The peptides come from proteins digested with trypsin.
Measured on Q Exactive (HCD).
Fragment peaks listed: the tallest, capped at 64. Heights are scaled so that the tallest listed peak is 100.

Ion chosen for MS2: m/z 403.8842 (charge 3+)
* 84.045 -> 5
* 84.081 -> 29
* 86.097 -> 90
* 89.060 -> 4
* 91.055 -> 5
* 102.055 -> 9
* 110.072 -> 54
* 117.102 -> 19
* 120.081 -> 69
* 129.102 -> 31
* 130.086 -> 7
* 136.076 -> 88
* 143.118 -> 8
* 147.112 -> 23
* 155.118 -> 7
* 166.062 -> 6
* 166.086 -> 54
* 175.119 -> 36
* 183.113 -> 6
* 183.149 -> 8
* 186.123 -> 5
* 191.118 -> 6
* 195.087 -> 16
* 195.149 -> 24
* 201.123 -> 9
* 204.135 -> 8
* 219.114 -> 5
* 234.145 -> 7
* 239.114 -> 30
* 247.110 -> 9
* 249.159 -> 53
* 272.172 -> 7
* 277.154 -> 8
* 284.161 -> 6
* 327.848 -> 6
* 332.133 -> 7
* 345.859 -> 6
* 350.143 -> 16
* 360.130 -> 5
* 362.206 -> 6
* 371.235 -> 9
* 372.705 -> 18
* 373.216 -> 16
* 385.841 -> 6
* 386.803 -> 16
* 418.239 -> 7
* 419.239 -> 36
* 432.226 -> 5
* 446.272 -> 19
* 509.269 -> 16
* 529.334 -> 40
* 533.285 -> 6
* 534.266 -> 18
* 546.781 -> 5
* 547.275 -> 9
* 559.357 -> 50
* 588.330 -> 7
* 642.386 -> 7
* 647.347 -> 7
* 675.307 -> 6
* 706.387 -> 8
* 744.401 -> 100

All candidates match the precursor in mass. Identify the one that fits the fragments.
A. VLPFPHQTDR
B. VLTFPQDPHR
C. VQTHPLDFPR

Candidate C, VQTHPLDFPR. b and y ion matches: 1 for A, 1 for B and 7 for C.

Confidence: 0.99
Explained peaks:
immonium Q-17 84.045
immonium L/I 86.097
immonium H 110.072
immonium F 120.081
y1 175.119
y2 272.172
y6^2 372.705
y3 419.239
y7-18^2 432.226
y4 534.266
y9-18^2 546.781
y9-17^2 547.275
y5 647.347
y6 744.401